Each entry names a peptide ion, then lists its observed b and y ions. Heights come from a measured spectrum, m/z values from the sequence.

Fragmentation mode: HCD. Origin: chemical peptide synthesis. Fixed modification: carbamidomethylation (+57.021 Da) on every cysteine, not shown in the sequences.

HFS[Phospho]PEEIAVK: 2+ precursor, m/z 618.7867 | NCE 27
147.113  81 [y1]
246.181  44 [y2]
285.135  100 [b2]
317.218  34 [y3]
430.302  25 [y4]
452.133  26 [b3]
460.681  13 [b7++]
496.200  12 [b8++]
550.257  10 [y9++]
559.345  10 [y5]
678.228  14 [b5]
785.440  96 [y7]
807.271  55 [b6]
920.355  38 [b7]
952.439  37 [y8]
991.392  70 [b8]
1090.460  32 [b9]
1099.507  20 [y9]

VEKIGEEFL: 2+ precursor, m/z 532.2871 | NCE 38
132.102  100 [y1]
229.118  33 [b2]
279.170  59 [y2]
357.213  13 [b3]
393.206  2 [b7++]
470.297  34 [b4]
527.319  6 [b5]
594.277  2 [y5]
656.361  12 [b6]
707.361  3 [y6]
785.404  25 [b7]
835.456  37 [y7]
932.472  3 [b8]
964.499  13 [y8]

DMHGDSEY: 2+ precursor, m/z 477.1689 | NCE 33
182.081  100 [y1]
384.134  37 [b3]
441.155  10 [b4]
556.182  30 [b5]
643.214  27 [b6]
772.257  17 [b7]

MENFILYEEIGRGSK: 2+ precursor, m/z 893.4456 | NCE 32
147.113  3 [y1]
234.145  1 [y2]
261.090  26 [b2]
291.166  4 [y3]
375.133  53 [b3]
438.233  1 [y8++]
447.267  3 [y4]
504.289  17 [y5]
519.764  2 [y9++]
522.202  45 [b4]
576.306  5 [y10++]
617.373  14 [y6]
632.848  3 [y11++]
635.286  14 [b5]
706.383  5 [y12++]
746.416  20 [y7]
748.370  7 [b6]
763.404  14 [y13++]
827.925  5 [y14++]
875.458  34 [y8]
911.433  2 [b7]
1038.521  77 [y9]
1151.605  100 [y10]
1264.690  37 [y11]
1411.758  9 [y12]
1495.725  2 [b12]
1525.801  8 [y13]
1639.778  1 [b14]

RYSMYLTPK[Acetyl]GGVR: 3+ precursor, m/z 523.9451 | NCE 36
175.119  10 [y1]
320.172  2 [b2]
328.198  41 [y6++]
331.209  2 [y3]
378.722  3 [y7++]
388.230  28 [y4]
407.204  5 [b3]
458.223  5 [b7++]
538.244  35 [b4]
558.336  27 [y5]
655.389  100 [y6]
701.308  65 [b5]
756.436  14 [y7]
814.392  32 [b6]
869.520  2 [y8]
915.439  6 [b7]

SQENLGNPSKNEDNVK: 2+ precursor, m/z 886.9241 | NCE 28
147.113  17 [y1]
216.098  35 [b2]
246.181  10 [y2]
345.140  13 [b3]
360.224  23 [y3]
459.183  22 [b4]
475.251  15 [y4]
515.762  3 [y9++]
572.267  27 [b5]
601.294  5 [y11++]
604.294  6 [y5]
629.289  8 [b6]
649.802  1 [b12++]
657.836  8 [y12++]
707.316  5 [b13++]
714.857  26 [y13++]
718.337  23 [y6]
743.332  16 [b7]
764.337  15 [b14++]
779.379  29 [y14++]
813.871  15 [b15++]
840.385  3 [b8]
843.408  6 [y15++]
846.432  8 [y7]
927.417  2 [b9]
933.464  6 [y8]
1030.516  100 [y9]
1144.559  17 [y10]
1169.555  4 [b11]
1201.581  65 [y11]
1298.597  9 [b12]
1314.665  11 [y12]
1413.624  17 [b13]
1428.708  8 [y13]
1527.667  7 [b14]
1557.750  6 [y14]
1626.735  7 [b15]

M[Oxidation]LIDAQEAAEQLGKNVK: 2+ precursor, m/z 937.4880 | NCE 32
147.113  18 [y1]
261.127  71 [b2]
360.224  24 [y3]
374.211  100 [b3]
488.319  6 [y4]
489.238  35 [b4]
545.341  41 [y5]
560.275  18 [b5]
658.425  12 [y6]
688.333  18 [b6]
693.373  6 [y13++]
750.886  12 [y14++]
786.483  18 [y7]
807.428  29 [y15++]
817.376  12 [b7]
915.526  29 [y8]
986.563  29 [y9]
1057.600  47 [y10]
1186.643  41 [y11]
1314.701  29 [y12]
1385.738  24 [y13]
1500.765  35 [y14]

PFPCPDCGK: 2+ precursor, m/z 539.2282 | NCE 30
147.113  4 [y1]
204.134  1 [y2]
245.128  26 [b2]
364.165  11 [y3]
368.641  3 [y6++]
417.168  66 [y7++]
490.702  12 [y8++]
576.245  58 [y5]
736.275  11 [y6]
833.328  100 [y7]
980.396  7 [y8]